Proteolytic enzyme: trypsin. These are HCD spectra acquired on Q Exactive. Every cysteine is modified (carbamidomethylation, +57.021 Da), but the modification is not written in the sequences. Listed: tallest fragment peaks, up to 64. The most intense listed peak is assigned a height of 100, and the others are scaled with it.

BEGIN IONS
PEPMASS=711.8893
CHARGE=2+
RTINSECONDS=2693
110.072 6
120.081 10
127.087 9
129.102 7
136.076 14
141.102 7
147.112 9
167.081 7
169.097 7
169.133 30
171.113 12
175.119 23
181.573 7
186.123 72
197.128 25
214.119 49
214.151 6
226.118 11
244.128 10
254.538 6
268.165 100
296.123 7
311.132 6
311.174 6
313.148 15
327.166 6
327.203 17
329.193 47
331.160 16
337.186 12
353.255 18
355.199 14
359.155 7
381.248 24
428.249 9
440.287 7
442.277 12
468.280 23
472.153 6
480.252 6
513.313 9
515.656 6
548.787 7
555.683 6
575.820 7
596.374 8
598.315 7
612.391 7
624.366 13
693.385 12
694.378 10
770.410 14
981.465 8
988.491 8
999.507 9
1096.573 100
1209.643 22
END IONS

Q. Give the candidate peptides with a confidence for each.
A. NVLPTQEQALPGR [confident, 99%]

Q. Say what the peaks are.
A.
mz,ion
175.119,y1+
186.123,a2+
214.119,b2+
268.165,internal-LPG
327.166,internal-PTQ
327.203,b3+
329.193,y3+
359.155,internal-TQE
442.277,y4+
513.313,y5+
548.787,y10++
770.410,y7+
1096.573,y10+

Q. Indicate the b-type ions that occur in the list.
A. b2 and b3.